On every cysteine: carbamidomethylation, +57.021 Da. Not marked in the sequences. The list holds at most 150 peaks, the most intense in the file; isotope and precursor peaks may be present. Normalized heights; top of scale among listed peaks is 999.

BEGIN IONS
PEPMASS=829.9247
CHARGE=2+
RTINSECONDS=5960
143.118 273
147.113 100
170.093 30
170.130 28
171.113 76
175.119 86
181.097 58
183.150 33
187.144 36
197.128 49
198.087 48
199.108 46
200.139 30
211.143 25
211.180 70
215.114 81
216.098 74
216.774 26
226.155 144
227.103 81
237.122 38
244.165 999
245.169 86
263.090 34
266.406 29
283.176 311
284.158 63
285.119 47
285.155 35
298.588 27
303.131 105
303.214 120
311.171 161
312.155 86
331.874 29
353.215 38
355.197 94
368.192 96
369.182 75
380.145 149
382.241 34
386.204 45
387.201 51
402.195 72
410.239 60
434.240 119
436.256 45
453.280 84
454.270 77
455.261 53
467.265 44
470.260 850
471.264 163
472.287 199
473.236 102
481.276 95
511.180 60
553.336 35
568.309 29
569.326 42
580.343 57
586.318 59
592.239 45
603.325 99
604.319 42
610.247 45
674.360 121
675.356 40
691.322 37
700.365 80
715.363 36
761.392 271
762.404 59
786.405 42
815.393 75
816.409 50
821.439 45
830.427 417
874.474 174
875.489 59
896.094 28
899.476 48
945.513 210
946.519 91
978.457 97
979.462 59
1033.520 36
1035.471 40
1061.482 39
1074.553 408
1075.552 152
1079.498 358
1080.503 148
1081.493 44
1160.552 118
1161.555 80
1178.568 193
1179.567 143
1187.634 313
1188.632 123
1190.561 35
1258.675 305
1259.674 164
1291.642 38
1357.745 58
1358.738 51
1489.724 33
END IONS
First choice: GINT[Dehydrated]LVTYDMVPEPK
Chance of being right: 0.50
Annotation:
* 143.118 = a2
* 147.113 = y1
* 171.113 = b2
* 226.155 = y2-H2O
* 244.165 = y2
* 245.169 = y2 13C
* 285.155 = b3
* 311.171 = int. INT[Dehydrated]
* 355.197 = y3-H2O
* 368.192 = b4
* 380.145 = int. TYD
* 410.239 = int. NT[Dehydrated]LV
* 453.280 = a5
* 470.260 = y4
* 471.264 = y4 13C
* 481.276 = b5
* 569.326 = y5
* 580.343 = b6
* 700.365 = y6
* 815.393 = y7
* 978.457 = y8
* 979.462 = y8 13C
* 1061.482 = y9-H2O
* 1079.498 = y9
* 1080.503 = y9 13C
* 1160.552 = y10-H2O
* 1161.555 = y10-H2O 13C
* 1178.568 = y10
* 1179.567 = y10 13C
* 1291.642 = y11

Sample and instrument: Species of origin: Homo sapiens. Digest: trypsin. The experiment used Orbitrap Fusion Lumos as its mass spectrometer.